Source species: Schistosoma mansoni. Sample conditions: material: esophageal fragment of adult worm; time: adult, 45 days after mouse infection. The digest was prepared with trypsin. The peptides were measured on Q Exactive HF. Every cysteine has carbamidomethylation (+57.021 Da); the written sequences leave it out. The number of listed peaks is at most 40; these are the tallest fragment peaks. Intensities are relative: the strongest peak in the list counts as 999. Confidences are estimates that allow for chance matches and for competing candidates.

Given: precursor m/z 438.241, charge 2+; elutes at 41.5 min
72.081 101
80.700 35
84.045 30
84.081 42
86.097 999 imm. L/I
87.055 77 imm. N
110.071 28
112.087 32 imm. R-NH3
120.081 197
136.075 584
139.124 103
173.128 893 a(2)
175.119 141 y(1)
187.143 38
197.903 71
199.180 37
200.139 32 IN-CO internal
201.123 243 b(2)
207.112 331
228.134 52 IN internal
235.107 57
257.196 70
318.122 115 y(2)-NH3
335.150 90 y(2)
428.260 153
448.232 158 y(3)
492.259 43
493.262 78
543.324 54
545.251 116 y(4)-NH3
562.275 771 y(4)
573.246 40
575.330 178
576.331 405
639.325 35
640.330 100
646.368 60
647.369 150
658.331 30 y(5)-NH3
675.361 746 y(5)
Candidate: SLINICR - 0.99
Monoisotopic mass: 874.4695 Da
Intensity explained: 60%
From protein: Coatomer subunit alpha (A0A5K4F234)
Position in protein: 1133-1139
Organism: Schistosoma mansoni
Observed mass: 874.467 Da